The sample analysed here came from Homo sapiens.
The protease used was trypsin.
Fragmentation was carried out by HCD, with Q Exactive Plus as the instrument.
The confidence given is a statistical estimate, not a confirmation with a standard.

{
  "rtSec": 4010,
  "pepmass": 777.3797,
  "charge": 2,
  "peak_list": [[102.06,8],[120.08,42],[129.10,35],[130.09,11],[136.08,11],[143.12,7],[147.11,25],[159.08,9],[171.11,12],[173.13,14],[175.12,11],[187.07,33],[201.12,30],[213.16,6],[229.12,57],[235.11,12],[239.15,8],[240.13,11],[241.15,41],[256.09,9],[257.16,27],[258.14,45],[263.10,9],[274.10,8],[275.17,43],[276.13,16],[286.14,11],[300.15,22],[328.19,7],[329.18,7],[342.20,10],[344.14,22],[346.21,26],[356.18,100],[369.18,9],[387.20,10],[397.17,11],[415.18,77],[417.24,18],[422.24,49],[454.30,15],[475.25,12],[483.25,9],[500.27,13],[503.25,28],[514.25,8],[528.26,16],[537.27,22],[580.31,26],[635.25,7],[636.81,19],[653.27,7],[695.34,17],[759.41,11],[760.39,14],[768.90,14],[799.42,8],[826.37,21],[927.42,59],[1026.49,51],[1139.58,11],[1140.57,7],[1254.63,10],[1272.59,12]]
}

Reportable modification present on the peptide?
The answer is no.

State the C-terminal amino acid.
K, that is, lysine.

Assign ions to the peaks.
129.10	y1-H2O+
130.09	y1-NH3+
136.08	Y immonium
147.11	y1+
159.08	a2+
173.13	internal VT-CO
187.07	b2+
201.12	internal VT
213.16	internal IV
229.12	internal DL
235.11	internal YA
257.16	y2-H2O+
258.14	y2-NH3+
275.17	y2+
300.15	b3+
328.19	internal DIV
329.18	y3-NH3+
342.20	internal LDI
344.14	internal DLD
346.21	y3+
397.17	b4-H2O+
415.18	b4+
417.24	y4+
500.27	a5+
528.26	b5+
580.31	y5+
695.34	y6+
826.37	y7+
927.42	y8+
1026.49	y9+

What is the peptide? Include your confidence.
ADLDIVTMDYAAQK 99%